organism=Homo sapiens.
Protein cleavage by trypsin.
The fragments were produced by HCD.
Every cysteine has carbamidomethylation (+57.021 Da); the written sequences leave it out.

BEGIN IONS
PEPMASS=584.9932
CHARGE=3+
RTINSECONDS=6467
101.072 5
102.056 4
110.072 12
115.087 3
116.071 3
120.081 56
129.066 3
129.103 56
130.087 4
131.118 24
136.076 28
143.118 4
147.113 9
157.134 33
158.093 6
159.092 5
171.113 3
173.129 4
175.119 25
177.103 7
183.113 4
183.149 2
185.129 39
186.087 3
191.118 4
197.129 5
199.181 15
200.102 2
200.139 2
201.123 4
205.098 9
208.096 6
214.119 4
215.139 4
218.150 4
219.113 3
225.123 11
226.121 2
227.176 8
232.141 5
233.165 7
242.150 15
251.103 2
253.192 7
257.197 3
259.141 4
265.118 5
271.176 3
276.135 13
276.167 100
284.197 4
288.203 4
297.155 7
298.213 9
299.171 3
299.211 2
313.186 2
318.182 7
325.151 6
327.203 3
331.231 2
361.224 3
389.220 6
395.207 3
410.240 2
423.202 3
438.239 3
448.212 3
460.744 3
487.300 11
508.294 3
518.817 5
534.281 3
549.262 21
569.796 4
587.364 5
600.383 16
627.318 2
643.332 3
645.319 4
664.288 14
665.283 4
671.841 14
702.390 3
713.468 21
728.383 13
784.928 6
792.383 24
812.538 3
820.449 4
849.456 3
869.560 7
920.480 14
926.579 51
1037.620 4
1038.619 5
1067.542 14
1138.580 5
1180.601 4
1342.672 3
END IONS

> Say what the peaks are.
175.119 is y1; 276.167 is y2; 448.212 is y4; 549.262 is y5; 664.288 is y6; 792.383 is y7; 920.480 is y8; 460.744 is y8^2+; 1067.542 is y9; 534.281 is y9^2+; 1138.580 is y10; 569.796 is y10^2+; 643.332 is y11^2+; 1342.672 is y12; 671.841 is y12^2+; 728.383 is y13^2+; 784.928 is y14^2+; 820.449 is y15^2+; 185.129 is b2; 298.213 is b3; 158.093 is y1-17; 259.141 is y2-17; 157.134 is a2; 143.118 is int. LG-28; 171.113 is int. LG; 177.103 is int. GF-28; 191.118 is int. FA-28; 199.181 is int. IL-28; 205.098 is int. GF; 219.113 is int. FA; 227.176 is int. IL; 257.197 is int. KK; 276.135 is int. GFA; 284.197 is int. ILG; 318.182 is int. LGF; 389.220 is int. LGFA; 423.202 is int. GFAF; 120.081 is immonium F

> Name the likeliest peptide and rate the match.
#1 IAILGFAFKKDTGDTR - very strong, 99%

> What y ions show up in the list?
y1, y2, y4, y5, y6, y7, y8, y9, y10, y11, y12, y13, y14 and y15.

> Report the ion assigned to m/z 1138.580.
What appears at m/z 1138.580 is y10, namely the last 10 residues (AFKKDTGDTR), charge 1+.

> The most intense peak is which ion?
The ion at m/z 276.167 is y2, corresponding to the last 2 residues (TR), charge 1+.

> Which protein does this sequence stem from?
UDP-glucose 6-dehydrogenase (UGDH, O60701), residues 331 to 346.